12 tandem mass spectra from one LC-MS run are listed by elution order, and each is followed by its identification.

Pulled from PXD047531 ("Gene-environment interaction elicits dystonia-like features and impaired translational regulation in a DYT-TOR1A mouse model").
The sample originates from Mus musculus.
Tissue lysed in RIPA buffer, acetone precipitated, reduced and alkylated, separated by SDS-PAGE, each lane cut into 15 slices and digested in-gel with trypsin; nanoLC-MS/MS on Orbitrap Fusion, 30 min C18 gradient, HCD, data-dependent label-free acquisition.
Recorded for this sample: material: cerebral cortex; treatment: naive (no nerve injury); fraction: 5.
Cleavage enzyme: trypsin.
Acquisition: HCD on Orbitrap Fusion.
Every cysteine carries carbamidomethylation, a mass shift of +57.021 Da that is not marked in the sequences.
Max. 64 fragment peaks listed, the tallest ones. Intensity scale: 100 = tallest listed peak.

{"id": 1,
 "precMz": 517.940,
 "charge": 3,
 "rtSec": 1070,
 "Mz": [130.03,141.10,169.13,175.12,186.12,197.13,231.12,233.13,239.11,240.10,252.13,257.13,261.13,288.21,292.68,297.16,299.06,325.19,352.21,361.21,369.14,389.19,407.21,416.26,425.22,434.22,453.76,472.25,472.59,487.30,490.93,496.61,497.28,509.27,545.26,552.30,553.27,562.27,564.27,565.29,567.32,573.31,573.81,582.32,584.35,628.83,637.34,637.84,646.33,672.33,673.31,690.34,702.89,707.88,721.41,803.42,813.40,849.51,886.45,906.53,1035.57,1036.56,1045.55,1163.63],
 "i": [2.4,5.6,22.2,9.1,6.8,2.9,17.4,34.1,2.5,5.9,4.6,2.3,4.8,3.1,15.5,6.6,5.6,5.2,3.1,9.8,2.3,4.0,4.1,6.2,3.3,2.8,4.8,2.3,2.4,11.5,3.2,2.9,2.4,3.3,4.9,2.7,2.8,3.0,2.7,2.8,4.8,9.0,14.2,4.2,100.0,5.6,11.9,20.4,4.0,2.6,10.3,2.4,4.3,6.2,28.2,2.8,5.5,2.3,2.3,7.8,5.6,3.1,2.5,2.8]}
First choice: M[Oxidation]LQQEGKHPAQLR
Est. probability: 99%
Chemical formula: C65H110N22O20S | Explained intensity: 70% | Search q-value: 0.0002 | Taxon: Mus musculus | Residues whose order the peaks leave open: none
Fragment ions: 584.35 (y5), 233.13 (a2), 721.41 (y6), 637.84 (y11-17^2+), 292.68 (y5^2+), 573.81 (y10-17^2+), 637.34 (y11-18^2+), 487.30 (y4), 361.21 (y6^2+), 175.12 (y1), 573.31 (y10-18^2+), 906.53 (y8), 186.12 (int GK), 297.16 (int PAQ), 416.26 (y3), 1035.57 (y9), 813.40 (b7-18), 325.19 (b3-64), 261.13 (b2), 567.32 (y5-17), 453.76 (y8^2+), 702.89 (y12^2+), 582.32 (y10^2+), 407.21 (b7-18^2+), 389.19 (b3), 288.21 (y2), 197.13 (b2-64), 434.22 (int HPAQ), 1163.63 (y10), 849.51 (y7), 257.13 (int QQ)

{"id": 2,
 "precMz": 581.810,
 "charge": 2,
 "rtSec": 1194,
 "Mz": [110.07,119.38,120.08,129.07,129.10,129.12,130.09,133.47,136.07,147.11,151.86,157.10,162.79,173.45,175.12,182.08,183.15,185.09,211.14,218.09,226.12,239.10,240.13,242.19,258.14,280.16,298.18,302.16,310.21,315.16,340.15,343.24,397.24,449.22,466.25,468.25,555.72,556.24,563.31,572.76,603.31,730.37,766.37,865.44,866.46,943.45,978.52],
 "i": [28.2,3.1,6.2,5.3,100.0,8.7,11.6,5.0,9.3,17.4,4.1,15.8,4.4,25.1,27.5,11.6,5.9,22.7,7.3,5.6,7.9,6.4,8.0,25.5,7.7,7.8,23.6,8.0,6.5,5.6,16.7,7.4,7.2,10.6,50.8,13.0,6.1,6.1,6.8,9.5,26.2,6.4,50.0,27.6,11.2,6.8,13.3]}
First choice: SPLVYHPGHR
Est. probability: 99%
Chemical formula: C53H79N17O13 | Explained intensity: 49% | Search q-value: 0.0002 | Taxon: Mus musculus | Residues whose order the peaks leave open: S1-P2, P7-H9
Fragment ions: 466.25 (y4), 766.37 (y6), 110.07 (immonium H), 865.44 (y7), 175.12 (y1), 603.31 (y5), 298.18 (b3), 185.09 (b2), 157.10 (a2), 978.52 (y8), 449.22 (y4-17), 136.07 (immonium Y), 302.16 (y5^2+), 280.16 (b3-18), 211.14 (int PL), 397.24 (b4), 310.21 (int PLV), 183.15 (int PL-28)

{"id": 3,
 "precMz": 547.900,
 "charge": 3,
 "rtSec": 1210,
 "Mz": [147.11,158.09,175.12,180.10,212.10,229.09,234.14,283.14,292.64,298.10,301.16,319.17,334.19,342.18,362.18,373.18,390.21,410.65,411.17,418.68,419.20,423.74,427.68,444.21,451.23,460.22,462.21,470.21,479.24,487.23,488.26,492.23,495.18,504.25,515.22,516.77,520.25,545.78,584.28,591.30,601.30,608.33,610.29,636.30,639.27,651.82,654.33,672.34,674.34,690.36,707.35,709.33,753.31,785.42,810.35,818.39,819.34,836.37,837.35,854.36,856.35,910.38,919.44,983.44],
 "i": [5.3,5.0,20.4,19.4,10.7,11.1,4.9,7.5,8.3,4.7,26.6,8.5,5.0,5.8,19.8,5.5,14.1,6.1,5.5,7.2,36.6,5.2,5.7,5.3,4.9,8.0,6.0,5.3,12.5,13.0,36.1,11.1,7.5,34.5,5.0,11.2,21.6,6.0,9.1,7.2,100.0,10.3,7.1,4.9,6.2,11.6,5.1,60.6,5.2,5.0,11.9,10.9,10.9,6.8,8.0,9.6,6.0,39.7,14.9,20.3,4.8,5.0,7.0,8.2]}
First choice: CDM[Oxidation]EDERVVSTER
Est. probability: 99%
Chemical formula: C62H104N20O28S2 | Explained intensity: 12% | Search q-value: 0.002 | Taxon: Mus musculus | Residues whose order the peaks leave open: C1-M3, S10-E12
Fragment ions: 488.26 (y8^2+), 175.12 (y1), 492.23 (y4), 591.30 (y5), 610.29 (y10^2+), 545.78 (y9^2+), 423.74 (y7^2+), 158.09 (y1-17), 690.36 (y6)
Probable co-eluting peptide: NNIHCNTIAPNAGSR (3+), giving 229.09 (b2), 319.17 (y3), 342.18 (b3), 390.21 (y4), 504.25 (y5), 601.30 (y6), 639.27 (b5), 672.34 (y7), 785.42 (y8)

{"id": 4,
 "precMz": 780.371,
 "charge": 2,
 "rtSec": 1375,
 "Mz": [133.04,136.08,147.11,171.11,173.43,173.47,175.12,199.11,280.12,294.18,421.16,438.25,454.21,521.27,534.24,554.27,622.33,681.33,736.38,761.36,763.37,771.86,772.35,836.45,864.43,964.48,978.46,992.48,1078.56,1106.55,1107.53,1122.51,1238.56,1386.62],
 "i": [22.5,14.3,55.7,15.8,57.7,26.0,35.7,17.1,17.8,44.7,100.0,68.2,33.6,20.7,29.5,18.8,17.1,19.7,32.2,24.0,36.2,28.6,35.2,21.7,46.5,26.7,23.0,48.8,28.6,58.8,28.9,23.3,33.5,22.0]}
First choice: [Gln->pyro-Glu]-QAVRPSNQQNCFK
Est. probability: 99%
Chemical formula: C65H102N22O21S | Explained intensity: 47% | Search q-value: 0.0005 | Taxon: Mus musculus | Residues whose order the peaks leave open: Q1-R4, P5-S6
Fragment ions: 438.25 (b4), 1106.55 (b10), 147.11 (y1), 992.48 (b9), 864.43 (b8), 294.18 (y2), 772.35 (precursor-17^2+ M+1), 454.21 (y3), 736.38 (b7), 771.86 (precursor-17^2+), 1122.51 (y9), 133.04 (immonium C(cam)), 622.33 (b6), 171.11 (int AV)

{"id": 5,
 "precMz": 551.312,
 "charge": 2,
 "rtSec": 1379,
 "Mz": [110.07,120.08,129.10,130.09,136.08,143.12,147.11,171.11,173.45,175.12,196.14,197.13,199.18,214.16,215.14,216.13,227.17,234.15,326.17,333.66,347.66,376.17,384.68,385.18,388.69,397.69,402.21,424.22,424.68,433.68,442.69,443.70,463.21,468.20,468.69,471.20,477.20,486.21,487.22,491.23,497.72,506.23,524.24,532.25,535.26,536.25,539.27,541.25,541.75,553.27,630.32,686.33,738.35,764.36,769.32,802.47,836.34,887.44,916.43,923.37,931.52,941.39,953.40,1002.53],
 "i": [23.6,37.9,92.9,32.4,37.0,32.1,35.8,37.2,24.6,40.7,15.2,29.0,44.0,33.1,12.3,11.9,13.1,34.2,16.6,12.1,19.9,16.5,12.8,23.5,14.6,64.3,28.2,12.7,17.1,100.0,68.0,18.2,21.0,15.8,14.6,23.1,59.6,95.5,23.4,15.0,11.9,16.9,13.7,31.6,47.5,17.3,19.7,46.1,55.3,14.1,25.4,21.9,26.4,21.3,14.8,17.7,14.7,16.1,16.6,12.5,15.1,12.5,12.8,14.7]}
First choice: VAEGLELKDK
Est. probability: 90%
Chemical formula: C48H84N12O17 | Explained intensity: 15% | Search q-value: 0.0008 | Taxon: Mus musculus | Residues whose order the peaks leave open: G4-D9
Fragment ions: 129.10 (y1-18), 171.11 (b2), 147.11 (y1), 130.09 (y1-17), 143.12 (a2), 802.47 (y7), 931.52 (y8), 1002.53 (y9)

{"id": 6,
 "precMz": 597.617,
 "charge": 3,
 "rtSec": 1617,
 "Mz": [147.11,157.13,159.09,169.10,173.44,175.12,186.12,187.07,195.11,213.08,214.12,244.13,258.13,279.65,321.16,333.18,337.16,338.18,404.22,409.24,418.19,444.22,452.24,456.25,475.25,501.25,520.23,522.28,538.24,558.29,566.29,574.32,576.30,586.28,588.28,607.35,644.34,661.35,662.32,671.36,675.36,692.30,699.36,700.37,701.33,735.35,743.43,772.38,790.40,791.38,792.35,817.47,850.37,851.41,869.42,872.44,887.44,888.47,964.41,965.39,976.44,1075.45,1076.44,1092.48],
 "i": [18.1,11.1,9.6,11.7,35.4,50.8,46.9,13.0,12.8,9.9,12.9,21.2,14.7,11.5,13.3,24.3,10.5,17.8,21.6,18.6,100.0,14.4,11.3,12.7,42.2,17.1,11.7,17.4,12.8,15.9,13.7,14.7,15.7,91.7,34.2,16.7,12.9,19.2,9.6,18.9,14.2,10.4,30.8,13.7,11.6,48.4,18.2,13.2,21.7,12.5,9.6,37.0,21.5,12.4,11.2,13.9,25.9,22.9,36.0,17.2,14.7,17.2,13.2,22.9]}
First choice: M[Oxidation]RNPAIQNDFSYYR
Est. probability: 99%
Chemical formula: C78H115N23O24S | Explained intensity: 42% | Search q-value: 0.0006 | Taxon: Mus musculus | Residues whose order the peaks leave open: M1-N3
Fragment ions: 418.19 (b3), 586.28 (b5), 175.12 (y1), 735.35 (y5), 964.41 (y7), 588.28 (y4), 699.36 (b6), 1092.48 (y8), 850.37 (y6), 671.36 (a6), 338.18 (y2), 522.28 (b5-64), 1075.45 (y8-17), 501.25 (y3), 258.13 (b4^2+), 321.16 (y2-17), 520.23 (b9-17^2+)

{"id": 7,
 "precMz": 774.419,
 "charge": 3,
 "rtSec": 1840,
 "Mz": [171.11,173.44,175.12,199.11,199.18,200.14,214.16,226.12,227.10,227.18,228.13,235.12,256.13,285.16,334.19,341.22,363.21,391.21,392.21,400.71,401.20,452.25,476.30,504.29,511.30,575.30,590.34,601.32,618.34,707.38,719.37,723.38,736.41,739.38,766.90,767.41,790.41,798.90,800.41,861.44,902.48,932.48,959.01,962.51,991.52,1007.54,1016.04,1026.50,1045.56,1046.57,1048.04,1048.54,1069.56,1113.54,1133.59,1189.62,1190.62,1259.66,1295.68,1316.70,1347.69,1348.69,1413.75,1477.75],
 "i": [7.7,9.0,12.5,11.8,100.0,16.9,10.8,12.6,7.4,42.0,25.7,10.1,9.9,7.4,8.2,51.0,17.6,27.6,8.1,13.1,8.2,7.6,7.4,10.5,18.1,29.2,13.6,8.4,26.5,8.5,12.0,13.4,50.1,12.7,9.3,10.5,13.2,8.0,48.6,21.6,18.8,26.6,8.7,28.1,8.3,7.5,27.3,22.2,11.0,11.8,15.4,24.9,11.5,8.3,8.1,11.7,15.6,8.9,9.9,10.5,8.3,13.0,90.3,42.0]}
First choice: IINLGPVHPGPLSPEPQPM[Oxidation]GVR
Est. probability: 90%
Chemical formula: C104H169N29O29S | Explained intensity: 60% | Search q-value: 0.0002 | Taxon: Mus musculus | Residues whose order the peaks leave open: L4-H8, P9-L12, P14-E15, P16-Q17, P18-V21
Fragment ions: 199.18 (a2), 1413.75 (y14-64), 341.22 (b3), 736.41 (y7-64), 800.41 (y7), 1477.75 (y14), 227.18 (b2), 575.30 (y5), 962.51 (y9-64), 391.21 (int GPVH), 1016.04 (y20-64^2+), 1048.54 (y20^2+ M+1), 1026.50 (y9), 511.30 (y5-64), 1048.04 (y20^2+), 400.71 (y7^2+), 739.38 (y14^2+), 175.12 (y1), 1316.70 (y13-64), 707.38 (y14-64^2+), 1113.54 (y10), 334.19 (int PVH), 798.90 (y15-18^2+), 452.25 (int PGPLS), 285.16 (int NLG)
Probable co-eluting peptide: TPGTGSLAAAVETASGR (2+), giving 199.11 (b2), 256.13 (b3), 719.37 (y7), 790.41 (y8), 861.44 (y9), 932.48 (y10), 1189.62 (y13), 1347.69 (y15)

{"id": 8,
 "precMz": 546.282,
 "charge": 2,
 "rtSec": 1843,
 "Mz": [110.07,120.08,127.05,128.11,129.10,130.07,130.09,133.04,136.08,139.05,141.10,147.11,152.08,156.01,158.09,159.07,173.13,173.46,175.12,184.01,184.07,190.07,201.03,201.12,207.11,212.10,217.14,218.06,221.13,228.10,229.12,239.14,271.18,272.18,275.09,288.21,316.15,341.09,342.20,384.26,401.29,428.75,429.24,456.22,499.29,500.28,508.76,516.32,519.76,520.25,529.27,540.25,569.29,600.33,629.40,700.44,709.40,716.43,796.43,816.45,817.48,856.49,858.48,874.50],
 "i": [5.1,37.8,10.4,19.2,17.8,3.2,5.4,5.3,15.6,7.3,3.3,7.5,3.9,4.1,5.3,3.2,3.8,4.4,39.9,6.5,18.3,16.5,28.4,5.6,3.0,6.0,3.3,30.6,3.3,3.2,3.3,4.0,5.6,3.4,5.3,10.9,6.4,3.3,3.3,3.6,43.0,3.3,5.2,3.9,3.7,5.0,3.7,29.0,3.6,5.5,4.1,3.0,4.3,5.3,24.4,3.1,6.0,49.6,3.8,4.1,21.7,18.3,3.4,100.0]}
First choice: GCGTSLDLLR
Est. probability: 99%
Chemical formula: C44H78N14O16S | Explained intensity: 61% | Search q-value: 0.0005 | Taxon: Mus musculus | Residues whose order the peaks leave open: G1-C2
Fragment ions: 874.50 (y8), 716.43 (y6), 401.29 (y3), 175.12 (y1), 218.06 (b2), 516.32 (y4), 629.40 (y5), 817.48 (y7), 856.49 (y8-18), 190.07 (a2), 288.21 (y2), 316.15 (int SLD), 201.12 (int SL), 271.18 (y2-17), 275.09 (b3), 133.04 (immonium C(cam)), 158.09 (y1-17), 429.24 (y8-17^2+), 173.13 (int SL-28), 508.76 (y9-18^2+), 499.29 (y4-17), 384.26 (y3-17), 428.75 (y8-18^2+), 342.20 (int LDL)

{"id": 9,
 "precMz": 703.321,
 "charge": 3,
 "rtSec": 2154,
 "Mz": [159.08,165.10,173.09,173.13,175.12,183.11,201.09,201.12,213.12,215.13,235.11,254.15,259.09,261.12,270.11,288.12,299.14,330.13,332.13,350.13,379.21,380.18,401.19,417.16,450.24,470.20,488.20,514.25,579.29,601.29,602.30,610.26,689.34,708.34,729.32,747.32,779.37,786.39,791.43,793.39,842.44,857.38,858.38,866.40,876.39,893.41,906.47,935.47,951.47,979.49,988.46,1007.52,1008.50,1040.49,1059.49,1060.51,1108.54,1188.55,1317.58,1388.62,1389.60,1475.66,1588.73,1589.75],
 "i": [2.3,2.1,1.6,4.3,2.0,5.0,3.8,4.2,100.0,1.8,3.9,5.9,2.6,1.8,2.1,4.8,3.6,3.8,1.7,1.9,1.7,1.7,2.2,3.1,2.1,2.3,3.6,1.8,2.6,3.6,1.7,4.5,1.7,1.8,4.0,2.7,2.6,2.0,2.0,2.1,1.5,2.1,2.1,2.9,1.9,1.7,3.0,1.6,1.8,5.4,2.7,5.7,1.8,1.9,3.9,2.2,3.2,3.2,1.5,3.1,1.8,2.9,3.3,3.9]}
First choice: ISAEEALQHPYFSDFCPP
Est. probability: 90%
Chemical formula: C96H134N22O30S | Explained intensity: 64% | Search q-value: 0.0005 | Taxon: Mus musculus | Residues whose order the peaks leave open: I1-S2, A3-A6, L7-Q8, P10-D14, F15-C16
Fragment ions: 213.12 (y2), 254.15 (b3-18), 979.49 (b9), 183.11 (b2-18), 288.12 (int SAE), 610.26 (int PYFSD), 173.13 (a2), 201.12 (b2), 1059.49 (b10-17), 201.09 (int AE), 330.13 (int AEE), 601.29 (b6), 1588.73 (b14), 417.16 (int SAEE), 259.09 (int EE), 159.08 (int SA), 270.11 (int SAE-18), 450.24 (int ALQH), 350.13 (int FSD), 261.12 (int PY), 379.21 (int LQH), 332.13 (int FSD-18), 173.09 (int AE-28), 842.44 (b8)

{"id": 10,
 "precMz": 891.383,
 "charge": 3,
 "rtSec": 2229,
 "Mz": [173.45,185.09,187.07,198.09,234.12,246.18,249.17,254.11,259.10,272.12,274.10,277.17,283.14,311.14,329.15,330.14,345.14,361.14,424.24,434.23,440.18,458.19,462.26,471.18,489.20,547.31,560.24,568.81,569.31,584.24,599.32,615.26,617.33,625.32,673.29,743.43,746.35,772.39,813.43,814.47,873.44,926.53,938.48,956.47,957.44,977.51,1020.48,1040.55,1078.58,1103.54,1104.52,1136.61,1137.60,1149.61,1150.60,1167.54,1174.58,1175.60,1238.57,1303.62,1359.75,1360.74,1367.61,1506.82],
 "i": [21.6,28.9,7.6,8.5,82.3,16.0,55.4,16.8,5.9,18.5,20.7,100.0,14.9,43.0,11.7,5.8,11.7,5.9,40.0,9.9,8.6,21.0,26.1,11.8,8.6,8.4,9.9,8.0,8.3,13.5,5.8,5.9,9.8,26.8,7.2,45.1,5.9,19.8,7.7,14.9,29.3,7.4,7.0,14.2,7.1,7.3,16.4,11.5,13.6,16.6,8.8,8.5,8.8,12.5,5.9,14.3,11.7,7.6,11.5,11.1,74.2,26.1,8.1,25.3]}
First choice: [Acetyl]-AASGESGASGGGGSTEEAFM[Oxidation]TFYSEVK
Est. probability: 99%
Chemical formula: C112H166N28O46S | Explained intensity: 36% | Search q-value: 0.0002 | Taxon: Mus musculus | Residues whose order the peaks leave open: A1-A2, S6-E16, S24-E25, V26-K27
Fragment ions: 311.14 (b4-18), 873.44 (y7), 185.09 (b2), 625.32 (y5), 462.26 (y4), 458.19 (b5), 274.10 (int SGE), 772.39 (y6), 272.12 (b3), 254.11 (b3-18), 1103.54 (y9-64), 1020.48 (y8), 246.18 (y2), 1167.54 (y9), 956.47 (y8-64), 584.24 (b7-18), 329.15 (b4), 1174.58 (y10-64), 345.14 (int ASGE), 1238.57 (y10), 1303.62 (y11-64), 440.18 (b5-18), 1367.61 (y11), 361.14 (int SGES)

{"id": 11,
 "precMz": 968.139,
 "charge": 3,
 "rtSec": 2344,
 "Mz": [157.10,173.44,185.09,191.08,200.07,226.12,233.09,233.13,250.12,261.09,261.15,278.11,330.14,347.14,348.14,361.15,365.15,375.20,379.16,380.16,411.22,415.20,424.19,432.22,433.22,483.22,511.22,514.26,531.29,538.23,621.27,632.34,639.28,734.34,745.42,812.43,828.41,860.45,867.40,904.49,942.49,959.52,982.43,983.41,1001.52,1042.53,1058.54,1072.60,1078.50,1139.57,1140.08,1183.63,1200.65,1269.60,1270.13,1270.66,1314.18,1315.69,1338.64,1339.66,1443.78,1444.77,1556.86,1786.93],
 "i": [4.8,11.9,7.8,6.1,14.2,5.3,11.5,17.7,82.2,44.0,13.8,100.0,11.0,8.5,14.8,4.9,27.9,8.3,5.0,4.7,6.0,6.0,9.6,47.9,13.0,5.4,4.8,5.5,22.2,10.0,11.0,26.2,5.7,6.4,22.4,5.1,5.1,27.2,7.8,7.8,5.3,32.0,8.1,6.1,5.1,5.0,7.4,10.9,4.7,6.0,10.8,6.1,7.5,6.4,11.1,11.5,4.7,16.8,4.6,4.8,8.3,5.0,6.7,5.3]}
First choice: NYSPYYNTIDDLKDQIVDLTVGNNK
Est. probability: 99%
Chemical formula: C128H196N32O45 | Explained intensity: 67% | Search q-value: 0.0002 | Taxon: Homo sapiens | Residues whose order the peaks leave open: N1-Y2, P4-I9, N23-K25
Fragment ions: 278.11 (b2), 250.12 (a2), 432.22 (y4), 261.09 (b2-17), 959.52 (y9), 365.15 (b3), 860.45 (y8), 632.34 (y6), 745.42 (y7), 531.29 (y5), 1315.69 (y12), 1072.60 (y10), 538.23 (int PYYN), 424.19 (int PYY), 347.14 (b3-18), 375.20 (y3), 1443.78 (y13), 185.09 (int SP), 1200.65 (y11), 1556.86 (y14), 1183.63 (y11-17), 415.20 (y4-17), 639.28 (int PYYNT), 514.26 (y5-17), 1786.93 (y16), 942.49 (y9-17), 379.16 (int YNT), 361.15 (int YNT-18), 157.10 (int VG), 511.22 (int YSPY)

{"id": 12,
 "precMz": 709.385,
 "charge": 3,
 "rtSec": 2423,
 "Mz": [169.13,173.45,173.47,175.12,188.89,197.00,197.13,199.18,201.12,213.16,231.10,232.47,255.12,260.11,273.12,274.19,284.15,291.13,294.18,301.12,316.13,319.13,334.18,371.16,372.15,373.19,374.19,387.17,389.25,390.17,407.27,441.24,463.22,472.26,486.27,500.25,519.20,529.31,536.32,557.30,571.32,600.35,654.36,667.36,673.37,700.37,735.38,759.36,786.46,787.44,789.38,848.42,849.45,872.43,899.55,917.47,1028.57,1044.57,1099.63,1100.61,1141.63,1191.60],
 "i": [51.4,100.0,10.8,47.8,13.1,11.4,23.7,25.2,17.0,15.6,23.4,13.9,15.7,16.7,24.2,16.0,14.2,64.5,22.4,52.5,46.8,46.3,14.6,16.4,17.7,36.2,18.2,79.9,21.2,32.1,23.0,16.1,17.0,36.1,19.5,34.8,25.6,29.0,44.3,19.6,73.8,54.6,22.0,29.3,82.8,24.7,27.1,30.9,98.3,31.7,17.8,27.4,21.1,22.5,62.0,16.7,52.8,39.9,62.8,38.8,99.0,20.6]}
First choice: IGMAIPAM[Oxidation]AIPPVIMNTLEK
Est. probability: 90%
Chemical formula: C95H164N22O26S3 | Explained intensity: 17% | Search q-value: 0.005 | Taxon: Mus musculus | Residues whose order the peaks leave open: I1-A4, P6-A7, M8-A9, P12-I14, M15-T17, L18-K20
Fragment ions: 1141.63 (y10), 571.32 (y10^2+), 1044.57 (y9), 373.19 (b4), 735.38 (y6), 872.43 (b9), 654.36 (b7), 389.25 (y3), 486.27 (b5)